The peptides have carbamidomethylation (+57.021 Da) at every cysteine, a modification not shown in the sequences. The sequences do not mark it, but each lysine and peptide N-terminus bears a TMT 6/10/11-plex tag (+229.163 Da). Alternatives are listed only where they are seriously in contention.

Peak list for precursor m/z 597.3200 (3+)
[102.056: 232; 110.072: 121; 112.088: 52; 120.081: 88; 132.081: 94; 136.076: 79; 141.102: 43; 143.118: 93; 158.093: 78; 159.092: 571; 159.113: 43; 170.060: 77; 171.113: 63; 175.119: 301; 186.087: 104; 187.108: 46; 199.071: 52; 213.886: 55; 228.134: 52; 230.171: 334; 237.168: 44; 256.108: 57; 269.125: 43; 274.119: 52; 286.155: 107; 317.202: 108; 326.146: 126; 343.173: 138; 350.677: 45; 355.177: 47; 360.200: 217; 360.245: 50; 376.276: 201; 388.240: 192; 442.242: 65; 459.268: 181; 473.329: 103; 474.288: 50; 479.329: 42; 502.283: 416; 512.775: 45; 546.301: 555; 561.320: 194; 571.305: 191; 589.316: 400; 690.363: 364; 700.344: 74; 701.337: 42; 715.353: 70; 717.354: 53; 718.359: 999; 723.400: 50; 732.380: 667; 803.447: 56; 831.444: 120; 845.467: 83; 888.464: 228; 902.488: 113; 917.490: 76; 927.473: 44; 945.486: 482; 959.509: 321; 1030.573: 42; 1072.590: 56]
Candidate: SANSELGGIWSVGQR, 99%
Elemental formula: C74[13C]4H125N22[15N]O25
Calculated mass: 1788.9322 Da
Mass error: +3.4 ppm
Bond coverage: 13 of 14
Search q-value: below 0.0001
Source protein: COP9 signalosome complex subunit 8 (Cops8, Q8VBV7)
Neutral mass: 1788.938 Da
Order not shown by the fragments: G13-Q14
Marked peaks: 718.36 = b5, 732.38 = y6, 159.09 = immonium W, 546.30 = y5, 945.49 = b8, 502.28 = b3, 589.32 = b4, 690.36 = a5, 230.17 = intact tag, 959.51 = y9, 175.12 = y1, 102.06 = immonium E, 888.46 = b7, 360.20 = y3, 561.32 = a4, 388.24 = b2, 571.31 = b4-H2O, 459.27 = y4, 343.17 = y3-NH3, 831.44 = b6, 902.49 = y8, 317.20 = b1, 286.16 = y2-NH3, 186.09 = internal-AN, 143.12 = internal-LG-CO, 845.47 = y7, 158.09 = y1-NH3, 917.49 = a8, 700.34 = b5-H2O, 715.35 = y6-NH3, 442.24 = y4-NH3, 171.11 = internal-LG, 256.11 = internal-WS-H2O, 1072.59 = y10, 803.45 = a6, 274.12 = internal-WS, 228.13 = internal-LGG, 112.09 = immonium R-NH3, 360.25 = a2, 474.29 = a3, 187.11 = internal-SV, 927.47 = b8-H2O, 159.11 = internal-SV-CO, 701.34 = b5-NH3

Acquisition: Sample source (organism): Mus musculus. The sample: material: skeletal muscle. Digest: trypsin. The data come from Q Exactive HF.